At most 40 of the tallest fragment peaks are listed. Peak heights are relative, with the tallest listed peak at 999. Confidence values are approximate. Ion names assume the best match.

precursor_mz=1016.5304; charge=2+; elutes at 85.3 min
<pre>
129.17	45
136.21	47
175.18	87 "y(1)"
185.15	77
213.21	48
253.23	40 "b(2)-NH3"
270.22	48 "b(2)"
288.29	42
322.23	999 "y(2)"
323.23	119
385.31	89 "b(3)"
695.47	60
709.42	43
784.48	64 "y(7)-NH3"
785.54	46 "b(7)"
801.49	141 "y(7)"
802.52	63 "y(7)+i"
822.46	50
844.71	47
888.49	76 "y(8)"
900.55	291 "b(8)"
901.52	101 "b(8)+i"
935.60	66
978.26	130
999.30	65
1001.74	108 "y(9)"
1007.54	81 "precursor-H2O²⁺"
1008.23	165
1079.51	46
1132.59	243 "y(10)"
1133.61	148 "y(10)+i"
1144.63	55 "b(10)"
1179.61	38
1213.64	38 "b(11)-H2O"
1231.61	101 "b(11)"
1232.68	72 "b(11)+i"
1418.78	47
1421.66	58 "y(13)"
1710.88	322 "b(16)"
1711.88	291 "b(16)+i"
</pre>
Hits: {"LRDLLSSDMISPPLGDFR": "near certain"}
Modifications: none; Molecular formula: C89H146N24O28S; Intensity explained: 76%; Backbone bonds with an ion: 10 of 17; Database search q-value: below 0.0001; From protein: Cdc42 effector protein 2 (CDC42EP2, O14613); Residues: 21-38; Observed mass: 2031.046 Da; Order taken from the database: L1-R2, P12-D16

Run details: The biological source of the sample is Homo sapiens. Sample details: strain: HEK; material: cell lysate; extract: GFP-Trap immunoprecipitation, on-bead trypsin/LysC digest; time: 2 days after transfection. Protein cleavage by trypsin. MS2 spectra: HCD, acquired on Orbitrap Fusion. MS2 resolution: low (0.5 m/z tolerance).